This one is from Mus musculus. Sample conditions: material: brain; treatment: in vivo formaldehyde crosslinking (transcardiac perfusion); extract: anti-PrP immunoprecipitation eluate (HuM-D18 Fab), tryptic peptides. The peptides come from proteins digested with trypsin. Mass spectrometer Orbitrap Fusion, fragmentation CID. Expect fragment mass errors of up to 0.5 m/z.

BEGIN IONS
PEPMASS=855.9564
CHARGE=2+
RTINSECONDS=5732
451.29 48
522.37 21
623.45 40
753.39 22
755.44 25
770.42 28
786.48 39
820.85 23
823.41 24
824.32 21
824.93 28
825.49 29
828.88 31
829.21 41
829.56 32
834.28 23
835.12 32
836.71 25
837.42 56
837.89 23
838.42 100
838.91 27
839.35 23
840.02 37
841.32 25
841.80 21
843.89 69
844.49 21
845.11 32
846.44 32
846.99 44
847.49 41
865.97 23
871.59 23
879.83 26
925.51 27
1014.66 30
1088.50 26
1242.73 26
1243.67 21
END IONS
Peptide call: GNPTVEVDLYTAK(+304.21)
Match confidence: confident, 99%
Modifications: an iTRAQ 8-plex tag on K13; Elemental formula: C69[13C]7H123N18[15N]O25; Monoisotopic mass: 1709.9143 Da; Precursor error: -9.4 ppm; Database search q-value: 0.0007; Neutral mass: 1709.898 Da; Stretches of unproven order: G1-N2, P3-V5, E6-V7, D8-L9, A12-K13
Fragment assignments: y1 or b5-18 at 451.29 | precursor-18^2 at 846.99 | y3 at 623.45 | y4 at 786.48 | y6 at 1014.66 | y11^2 at 770.42 | b9 at 925.51 | b10 at 1088.50 | y8 at 1242.73 | y8 isotope at 1243.67 | y2 at 522.37